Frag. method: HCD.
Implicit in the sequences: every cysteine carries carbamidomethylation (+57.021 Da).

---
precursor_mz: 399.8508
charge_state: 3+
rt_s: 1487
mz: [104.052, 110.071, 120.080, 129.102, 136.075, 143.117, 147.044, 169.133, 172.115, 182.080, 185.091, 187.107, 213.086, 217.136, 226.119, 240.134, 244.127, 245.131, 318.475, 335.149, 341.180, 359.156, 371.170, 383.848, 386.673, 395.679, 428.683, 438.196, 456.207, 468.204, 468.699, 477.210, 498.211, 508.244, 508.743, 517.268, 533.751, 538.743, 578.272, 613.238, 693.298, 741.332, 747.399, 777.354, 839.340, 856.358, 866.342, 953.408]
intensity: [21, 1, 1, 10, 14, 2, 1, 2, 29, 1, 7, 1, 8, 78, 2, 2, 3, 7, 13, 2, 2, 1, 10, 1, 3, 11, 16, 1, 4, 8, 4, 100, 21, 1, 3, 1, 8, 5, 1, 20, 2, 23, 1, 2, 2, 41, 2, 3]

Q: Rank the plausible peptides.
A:
1. MLPDKDCRY | very high

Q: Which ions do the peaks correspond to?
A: {"imm M": 104.052, "imm Y": 136.075, "y1": 182.080, "int PD-CO": 185.091, "int PD": 213.086, "a2": 217.136, "int DK": 244.127, "b2": 245.131, "y7 3+": 318.475, "int PDK": 341.180, "int DKD": 359.156, "y5 2+": 371.170, "y6 2+": 428.683, "int PDKD": 456.207, "y7-H2O 2+": 468.204, "y7-NH3 2+": 468.699, "y7 2+": 477.210, "y3": 498.211, "y8 2+": 533.751, "y4": 613.238, "y5": 741.332, "y6-NH3": 839.340, "y6": 856.358, "y7": 953.408}